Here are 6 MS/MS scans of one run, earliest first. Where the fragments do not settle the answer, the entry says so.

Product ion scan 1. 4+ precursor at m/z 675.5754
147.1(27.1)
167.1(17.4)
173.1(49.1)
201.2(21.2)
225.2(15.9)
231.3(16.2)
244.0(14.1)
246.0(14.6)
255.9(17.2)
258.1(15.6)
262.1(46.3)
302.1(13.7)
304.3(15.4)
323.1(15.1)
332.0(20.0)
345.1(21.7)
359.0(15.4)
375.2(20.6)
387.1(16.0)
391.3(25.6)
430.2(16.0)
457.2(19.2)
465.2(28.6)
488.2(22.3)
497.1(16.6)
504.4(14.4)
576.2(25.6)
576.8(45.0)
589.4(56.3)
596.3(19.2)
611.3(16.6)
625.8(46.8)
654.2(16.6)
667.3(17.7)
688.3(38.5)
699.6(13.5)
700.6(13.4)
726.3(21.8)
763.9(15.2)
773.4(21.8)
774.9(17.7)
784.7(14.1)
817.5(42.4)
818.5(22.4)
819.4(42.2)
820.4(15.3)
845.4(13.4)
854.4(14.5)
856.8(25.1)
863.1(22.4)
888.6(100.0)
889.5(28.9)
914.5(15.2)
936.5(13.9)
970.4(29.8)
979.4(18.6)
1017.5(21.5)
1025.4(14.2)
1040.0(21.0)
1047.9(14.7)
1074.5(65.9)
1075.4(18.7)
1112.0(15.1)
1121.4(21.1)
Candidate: LSQEFHSLEDKLDLDH[+57.0215]KSEEDK
Estimated confidence: 20%
Close rivals: LSQEFHSLEDKLDLDHKSE[+57.0215]EDK (confidence 5%); LSQEFHSLED[+57.0215]KLDLDHKSEEDK (confidence 5%); LSQEFHSLE[+57.0215]DKLDLDHKSEEDK (confidence 5%)
The doubt is over which residue is modified.
Annotated peaks (best match):
147.1(27.1) (y1)
167.1(17.4) (unknown)
173.1(49.1) (a2)
201.2(21.2) (b2)
225.2(15.9) (unknown)
231.3(16.2) (unknown)
244.0(14.1) (unknown)
246.0(14.6) (unknown)
255.9(17.2) (unknown)
258.1(15.6) (unknown)
262.1(46.3) (y2)
302.1(13.7) (unknown)
304.3(15.4) (y5 2+)
323.1(15.1) (unknown)
332.0(20.0) (unknown)
345.1(21.7) (unknown)
359.0(15.4) (unknown)
375.2(20.6) (unknown)
387.1(16.0) (unknown)
391.3(25.6) (y3)
430.2(16.0) (unknown)
457.2(19.2) (unknown)
465.2(28.6) (unknown)
488.2(22.3) (unknown)
497.1(16.6) (unknown)
504.4(14.4) (unknown)
576.2(25.6) (unknown)
576.8(45.0) (unknown)
589.4(56.3) (unknown)
596.3(19.2) (unknown)
611.3(16.6) (unknown)
625.8(46.8) (unknown)
654.2(16.6) (unknown)
667.3(17.7) (unknown)
688.3(38.5) (unknown)
699.6(13.5) (unknown)
700.6(13.4) (unknown)
726.3(21.8) (unknown)
763.9(15.2) (unknown)
773.4(21.8) (unknown)
774.9(17.7) (unknown)
784.7(14.1) (unknown)
817.5(42.4) (unknown)
818.5(22.4) (unknown)
819.4(42.2) (b14-H2O 2+)
820.4(15.3) (unknown)
845.4(13.4) (unknown)
854.4(14.5) (unknown)
856.8(25.1) (unknown)
863.1(22.4) (unknown)
888.6(100.0) (unknown)
889.5(28.9) (unknown)
914.5(15.2) (unknown)
936.5(13.9) (y15 2+)
970.4(29.8) (unknown)
979.4(18.6) (y16 2+)
1017.5(21.5) (unknown)
1025.4(14.2) (unknown)
1040.0(21.0) (unknown)
1047.9(14.7) (y17 2+)
1074.5(65.9) (unknown)
1075.4(18.7) (unknown)
1112.0(15.1) (unknown)
1121.4(21.1) (y18 2+)

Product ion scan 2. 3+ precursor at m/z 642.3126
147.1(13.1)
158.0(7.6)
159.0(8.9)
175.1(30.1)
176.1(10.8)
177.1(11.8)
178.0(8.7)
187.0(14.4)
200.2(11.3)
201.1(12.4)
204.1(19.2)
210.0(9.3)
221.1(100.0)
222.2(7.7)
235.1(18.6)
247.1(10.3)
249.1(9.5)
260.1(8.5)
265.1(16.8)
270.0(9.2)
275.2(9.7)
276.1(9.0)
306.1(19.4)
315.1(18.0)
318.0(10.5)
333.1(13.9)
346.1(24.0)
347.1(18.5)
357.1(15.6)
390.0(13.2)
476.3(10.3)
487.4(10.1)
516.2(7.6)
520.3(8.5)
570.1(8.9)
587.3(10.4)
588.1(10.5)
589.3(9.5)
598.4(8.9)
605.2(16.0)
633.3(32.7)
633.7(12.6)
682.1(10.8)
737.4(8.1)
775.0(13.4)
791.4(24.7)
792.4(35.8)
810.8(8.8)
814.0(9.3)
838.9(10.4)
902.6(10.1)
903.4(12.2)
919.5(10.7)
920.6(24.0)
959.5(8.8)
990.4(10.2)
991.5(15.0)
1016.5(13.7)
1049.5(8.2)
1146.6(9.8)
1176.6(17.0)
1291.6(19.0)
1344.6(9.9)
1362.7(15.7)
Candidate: TFGAGEADC[+57.0215]GLRPLFEK[+57.0215]
Estimated confidence: 40%
Close rivals: TFGAGEADC[+57.0215]GLRPLFE[+57.0215]K (confidence 30%)
The doubt is over which residue is modified.
Annotated peaks (best match):
147.1(13.1) (unknown)
158.0(7.6) (y2-H2O 2+)
159.0(8.9) (unknown)
175.1(30.1) (unknown)
176.1(10.8) (unknown)
177.1(11.8) (unknown)
178.0(8.7) (unknown)
187.0(14.4) (y1-NH3)
200.2(11.3) (unknown)
201.1(12.4) (unknown)
204.1(19.2) (y1)
210.0(9.3) (unknown)
221.1(100.0) (a2)
222.2(7.7) (unknown)
235.1(18.6) (unknown)
247.1(10.3) (unknown)
249.1(9.5) (b2)
260.1(8.5) (unknown)
265.1(16.8) (unknown)
270.0(9.2) (unknown)
275.2(9.7) (unknown)
276.1(9.0) (unknown)
306.1(19.4) (b3)
315.1(18.0) (y2-H2O)
318.0(10.5) (unknown)
333.1(13.9) (y2)
346.1(24.0) (unknown)
347.1(18.5) (unknown)
357.1(15.6) (unknown)
390.0(13.2) (unknown)
476.3(10.3) (unknown)
487.4(10.1) (unknown)
516.2(7.6) (unknown)
520.3(8.5) (unknown)
570.1(8.9) (unknown)
587.3(10.4) (unknown)
588.1(10.5) (unknown)
589.3(9.5) (unknown)
598.4(8.9) (unknown)
605.2(16.0) (unknown)
633.3(32.7) (unknown)
633.7(12.6) (unknown)
682.1(10.8) (y11 2+)
737.4(8.1) (unknown)
775.0(13.4) (y13 2+)
791.4(24.7) (unknown)
792.4(35.8) (unknown)
810.8(8.8) (y14 2+)
814.0(9.3) (unknown)
838.9(10.4) (y15 2+)
902.6(10.1) (unknown)
903.4(12.2) (unknown)
919.5(10.7) (unknown)
920.6(24.0) (unknown)
959.5(8.8) (y7)
990.4(10.2) (unknown)
991.5(15.0) (unknown)
1016.5(13.7) (y8)
1049.5(8.2) (unknown)
1146.6(9.8) (unknown)
1176.6(17.0) (y9)
1291.6(19.0) (y10)
1344.6(9.9) (y11-H2O)
1362.7(15.7) (y11)

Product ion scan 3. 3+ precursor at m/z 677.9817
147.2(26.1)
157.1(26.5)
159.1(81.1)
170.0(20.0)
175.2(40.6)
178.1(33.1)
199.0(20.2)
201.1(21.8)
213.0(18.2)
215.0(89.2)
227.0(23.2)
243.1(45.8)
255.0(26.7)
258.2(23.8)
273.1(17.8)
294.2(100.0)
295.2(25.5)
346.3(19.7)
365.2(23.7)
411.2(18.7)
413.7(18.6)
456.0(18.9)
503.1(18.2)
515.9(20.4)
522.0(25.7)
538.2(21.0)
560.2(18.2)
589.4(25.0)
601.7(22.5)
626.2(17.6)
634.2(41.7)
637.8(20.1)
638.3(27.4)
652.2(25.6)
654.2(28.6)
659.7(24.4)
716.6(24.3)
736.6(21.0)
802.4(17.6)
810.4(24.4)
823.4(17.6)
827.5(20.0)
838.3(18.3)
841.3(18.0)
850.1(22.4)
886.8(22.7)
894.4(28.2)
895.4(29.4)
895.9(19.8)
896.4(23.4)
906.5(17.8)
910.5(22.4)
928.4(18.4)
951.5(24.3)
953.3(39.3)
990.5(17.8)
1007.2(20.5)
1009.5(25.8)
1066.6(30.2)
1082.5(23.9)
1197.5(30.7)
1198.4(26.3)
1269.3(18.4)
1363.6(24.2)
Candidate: IEWLESHQDAD[+57.0215]IEDFK
Estimated confidence: 60%
Close rivals: IEWLESHQDADIED[+57.0215]FK (confidence 5%); IEWLESHQDADIE[+57.0215]DFK (confidence 5%)
The doubt is over which residue is modified.
Annotated peaks (best match):
147.2(26.1) (y1)
157.1(26.5) (unknown)
159.1(81.1) (Imm-W)
170.0(20.0) (unknown)
175.2(40.6) (unknown)
178.1(33.1) (unknown)
199.0(20.2) (unknown)
201.1(21.8) (unknown)
213.0(18.2) (unknown)
215.0(89.2) (a2 or b3 2+)
227.0(23.2) (unknown)
243.1(45.8) (b2)
255.0(26.7) (unknown)
258.2(23.8) (unknown)
273.1(17.8) (unknown)
294.2(100.0) (y2)
295.2(25.5) (unknown)
346.3(19.7) (unknown)
365.2(23.7) (unknown)
411.2(18.7) (b3-H2O)
413.7(18.6) (unknown)
456.0(18.9) (unknown)
503.1(18.2) (unknown)
515.9(20.4) (unknown)
522.0(25.7) (unknown)
538.2(21.0) (y4)
560.2(18.2) (unknown)
589.4(25.0) (unknown)
601.7(22.5) (unknown)
626.2(17.6) (unknown)
634.2(41.7) (unknown)
637.8(20.1) (unknown)
638.3(27.4) (y10 2+)
652.2(25.6) (unknown)
654.2(28.6) (unknown)
659.7(24.4) (unknown)
716.6(24.3) (unknown)
736.6(21.0) (unknown)
802.4(17.6) (y13 2+)
810.4(24.4) (unknown)
823.4(17.6) (y6)
827.5(20.0) (unknown)
838.3(18.3) (unknown)
841.3(18.0) (unknown)
850.1(22.4) (unknown)
886.8(22.7) (unknown)
894.4(28.2) (y7)
895.4(29.4) (unknown)
895.9(19.8) (y14 2+)
896.4(23.4) (unknown)
906.5(17.8) (unknown)
910.5(22.4) (unknown)
928.4(18.4) (unknown)
951.5(24.3) (unknown)
953.3(39.3) (unknown)
990.5(17.8) (unknown)
1007.2(20.5) (unknown)
1009.5(25.8) (y8)
1066.6(30.2) (unknown)
1082.5(23.9) (unknown)
1197.5(30.7) (unknown)
1198.4(26.3) (unknown)
1269.3(18.4) (unknown)
1363.6(24.2) (unknown)

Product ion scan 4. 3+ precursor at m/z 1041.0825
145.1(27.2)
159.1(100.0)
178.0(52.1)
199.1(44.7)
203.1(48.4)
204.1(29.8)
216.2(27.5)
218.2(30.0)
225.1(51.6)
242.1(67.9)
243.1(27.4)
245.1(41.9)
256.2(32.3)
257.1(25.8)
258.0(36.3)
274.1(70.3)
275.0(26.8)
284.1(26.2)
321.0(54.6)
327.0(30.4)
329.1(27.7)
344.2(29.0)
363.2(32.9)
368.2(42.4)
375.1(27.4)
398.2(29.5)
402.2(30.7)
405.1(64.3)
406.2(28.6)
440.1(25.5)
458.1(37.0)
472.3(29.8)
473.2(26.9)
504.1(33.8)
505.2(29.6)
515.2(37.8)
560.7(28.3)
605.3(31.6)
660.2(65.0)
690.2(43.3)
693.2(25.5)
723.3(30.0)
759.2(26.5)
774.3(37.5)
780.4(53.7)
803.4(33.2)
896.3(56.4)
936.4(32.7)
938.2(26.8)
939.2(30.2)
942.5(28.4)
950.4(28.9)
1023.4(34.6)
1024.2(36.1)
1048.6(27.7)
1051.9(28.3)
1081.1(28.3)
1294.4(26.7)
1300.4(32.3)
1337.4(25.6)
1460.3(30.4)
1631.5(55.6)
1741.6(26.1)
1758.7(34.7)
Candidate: LQSGAWGC[+57.0215]C[+57.0215]PFVQAVC[+57.0215]C[+57.0215]EDHVHC[+57.0215]C[+57.0215]PS
Estimated confidence: 90%
Share of listed intensity explained: 31%
Annotated peaks:
145.1(27.2) (unknown)
159.1(100.0) (Imm-W)
178.0(52.1) (unknown)
199.1(44.7) (unknown)
203.1(48.4) (y2)
204.1(29.8) (unknown)
216.2(27.5) (unknown)
218.2(30.0) (unknown)
225.1(51.6) (b2-NH3)
242.1(67.9) (b2)
243.1(27.4) (unknown)
245.1(41.9) (unknown)
256.2(32.3) (unknown)
257.1(25.8) (unknown)
258.0(36.3) (unknown)
274.1(70.3) (unknown)
275.0(26.8) (unknown)
284.1(26.2) (unknown)
321.0(54.6) (unknown)
327.0(30.4) (unknown)
329.1(27.7) (b3)
344.2(29.0) (unknown)
363.2(32.9) (y3)
368.2(42.4) (b4-H2O)
375.1(27.4) (unknown)
398.2(29.5) (unknown)
402.2(30.7) (unknown)
405.1(64.3) (unknown)
406.2(28.6) (unknown)
440.1(25.5) (unknown)
458.1(37.0) (unknown)
472.3(29.8) (unknown)
473.2(26.9) (unknown)
504.1(33.8) (unknown)
505.2(29.6) (unknown)
515.2(37.8) (unknown)
560.7(28.3) (unknown)
605.3(31.6) (unknown)
660.2(65.0) (y5)
690.2(43.3) (unknown)
693.2(25.5) (unknown)
723.3(30.0) (unknown)
759.2(26.5) (y6)
774.3(37.5) (unknown)
780.4(53.7) (y12 2+)
803.4(33.2) (unknown)
896.3(56.4) (y7)
936.4(32.7) (unknown)
938.2(26.8) (unknown)
939.2(30.2) (unknown)
942.5(28.4) (unknown)
950.4(28.9) (unknown)
1023.4(34.6) (unknown)
1024.2(36.1) (unknown)
1048.6(27.7) (unknown)
1051.9(28.3) (y17 2+)
1081.1(28.3) (unknown)
1294.4(26.7) (unknown)
1300.4(32.3) (y10)
1337.4(25.6) (unknown)
1460.3(30.4) (b24 2+ or y11)
1631.5(55.6) (unknown)
1741.6(26.1) (y14-NH3)
1758.7(34.7) (y14)

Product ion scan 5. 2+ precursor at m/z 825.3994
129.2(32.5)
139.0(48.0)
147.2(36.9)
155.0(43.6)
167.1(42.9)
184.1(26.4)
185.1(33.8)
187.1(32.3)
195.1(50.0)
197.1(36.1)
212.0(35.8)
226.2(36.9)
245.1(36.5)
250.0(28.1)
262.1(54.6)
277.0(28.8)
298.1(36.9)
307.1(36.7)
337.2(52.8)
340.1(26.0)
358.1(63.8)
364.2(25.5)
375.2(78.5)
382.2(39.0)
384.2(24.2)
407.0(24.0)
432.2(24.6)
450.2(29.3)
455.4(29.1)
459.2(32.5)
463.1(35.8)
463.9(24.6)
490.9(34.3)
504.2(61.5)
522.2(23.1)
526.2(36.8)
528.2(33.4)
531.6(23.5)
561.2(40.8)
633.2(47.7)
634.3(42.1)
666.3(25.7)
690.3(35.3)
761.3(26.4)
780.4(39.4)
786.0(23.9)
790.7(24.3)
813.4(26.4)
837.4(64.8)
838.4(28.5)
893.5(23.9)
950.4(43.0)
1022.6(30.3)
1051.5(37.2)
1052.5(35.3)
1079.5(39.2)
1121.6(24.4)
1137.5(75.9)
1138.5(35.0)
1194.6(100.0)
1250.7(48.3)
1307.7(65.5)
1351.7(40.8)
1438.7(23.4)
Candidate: [+57.0215]-GPSTLDELFEELDK
Estimated confidence: 60%
Annotated peaks:
129.2(32.5) (y1-H2O)
139.0(48.0) (unknown)
147.2(36.9) (y1)
155.0(43.6) (unknown)
167.1(42.9) (unknown)
184.1(26.4) (a2)
185.1(33.8) (unknown)
187.1(32.3) (unknown)
195.1(50.0) (unknown)
197.1(36.1) (unknown)
212.0(35.8) (b2)
226.2(36.9) (unknown)
245.1(36.5) (unknown)
250.0(28.1) (unknown)
262.1(54.6) (y2)
277.0(28.8) (unknown)
298.1(36.9) (unknown)
307.1(36.7) (unknown)
337.2(52.8) (unknown)
340.1(26.0) (unknown)
358.1(63.8) (unknown)
364.2(25.5) (unknown)
375.2(78.5) (y3)
382.2(39.0) (b4-H2O)
384.2(24.2) (unknown)
407.0(24.0) (unknown)
432.2(24.6) (unknown)
450.2(29.3) (unknown)
455.4(29.1) (unknown)
459.2(32.5) (unknown)
463.1(35.8) (unknown)
463.9(24.6) (unknown)
490.9(34.3) (unknown)
504.2(61.5) (y4)
522.2(23.1) (unknown)
526.2(36.8) (unknown)
528.2(33.4) (unknown)
531.6(23.5) (unknown)
561.2(40.8) (unknown)
633.2(47.7) (y5)
634.3(42.1) (unknown)
666.3(25.7) (unknown)
690.3(35.3) (unknown)
761.3(26.4) (unknown)
780.4(39.4) (y6)
786.0(23.9) (unknown)
790.7(24.3) (unknown)
813.4(26.4) (unknown)
837.4(64.8) (unknown)
838.4(28.5) (unknown)
893.5(23.9) (y7)
950.4(43.0) (unknown)
1022.6(30.3) (y8)
1051.5(37.2) (unknown)
1052.5(35.3) (unknown)
1079.5(39.2) (unknown)
1121.6(24.4) (unknown)
1137.5(75.9) (y9)
1138.5(35.0) (y9 isotope)
1194.6(100.0) (unknown)
1250.7(48.3) (y10)
1307.7(65.5) (unknown)
1351.7(40.8) (y11)
1438.7(23.4) (y12)

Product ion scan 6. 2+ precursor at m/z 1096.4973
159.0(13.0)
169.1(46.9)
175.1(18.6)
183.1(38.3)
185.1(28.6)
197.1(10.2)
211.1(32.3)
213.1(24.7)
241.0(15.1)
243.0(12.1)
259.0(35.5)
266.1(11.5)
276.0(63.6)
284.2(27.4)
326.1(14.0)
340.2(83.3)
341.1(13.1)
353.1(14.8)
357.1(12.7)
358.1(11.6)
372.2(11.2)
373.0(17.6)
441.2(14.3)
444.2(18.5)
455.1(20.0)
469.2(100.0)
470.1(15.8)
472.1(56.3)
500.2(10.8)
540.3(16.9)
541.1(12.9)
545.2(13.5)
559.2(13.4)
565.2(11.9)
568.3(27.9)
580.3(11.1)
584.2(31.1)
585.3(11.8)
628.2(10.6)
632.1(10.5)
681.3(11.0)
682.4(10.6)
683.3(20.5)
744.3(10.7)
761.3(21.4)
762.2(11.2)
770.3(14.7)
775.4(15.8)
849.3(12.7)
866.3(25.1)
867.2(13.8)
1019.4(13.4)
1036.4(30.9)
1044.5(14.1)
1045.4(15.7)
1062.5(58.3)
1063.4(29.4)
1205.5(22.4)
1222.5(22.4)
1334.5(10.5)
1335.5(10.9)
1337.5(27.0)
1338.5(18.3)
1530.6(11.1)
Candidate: DC[+57.0215]PVSSFNEWDPLEEVIVG
Estimated confidence: 90%
Share of listed intensity explained: 26%
Annotated peaks:
159.0(13.0) (Imm-W)
169.1(46.9) (unknown)
175.1(18.6) (y2)
183.1(38.3) (unknown)
185.1(28.6) (unknown)
197.1(10.2) (unknown)
211.1(32.3) (unknown)
213.1(24.7) (unknown)
241.0(15.1) (unknown)
243.0(12.1) (unknown)
259.0(35.5) (unknown)
266.1(11.5) (unknown)
276.0(63.6) (b2)
284.2(27.4) (unknown)
326.1(14.0) (unknown)
340.2(83.3) (unknown)
341.1(13.1) (unknown)
353.1(14.8) (unknown)
357.1(12.7) (unknown)
358.1(11.6) (unknown)
372.2(11.2) (unknown)
373.0(17.6) (b3)
441.2(14.3) (unknown)
444.2(18.5) (a4)
455.1(20.0) (unknown)
469.2(100.0) (unknown)
470.1(15.8) (unknown)
472.1(56.3) (b4)
500.2(10.8) (unknown)
540.3(16.9) (unknown)
541.1(12.9) (unknown)
545.2(13.5) (unknown)
559.2(13.4) (b5)
565.2(11.9) (unknown)
568.3(27.9) (unknown)
580.3(11.1) (unknown)
584.2(31.1) (unknown)
585.3(11.8) (unknown)
628.2(10.6) (b6-H2O)
632.1(10.5) (unknown)
681.3(11.0) (unknown)
682.4(10.6) (unknown)
683.3(20.5) (unknown)
744.3(10.7) (unknown)
761.3(21.4) (unknown)
762.2(11.2) (unknown)
770.3(14.7) (unknown)
775.4(15.8) (b7-H2O)
849.3(12.7) (unknown)
866.3(25.1) (unknown)
867.2(13.8) (unknown)
1019.4(13.4) (b9-NH3)
1036.4(30.9) (b9)
1044.5(14.1) (unknown)
1045.4(15.7) (unknown)
1062.5(58.3) (unknown)
1063.4(29.4) (unknown)
1205.5(22.4) (b10-NH3)
1222.5(22.4) (b10)
1334.5(10.5) (unknown)
1335.5(10.9) (unknown)
1337.5(27.0) (b11)
1338.5(18.3) (b11 isotope)
1530.6(11.1) (b13-NH3)

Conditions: The proteins were cleaved with trypsin. Peptides were fragmented with HCD. Fragment tolerance: 0.5 m/z.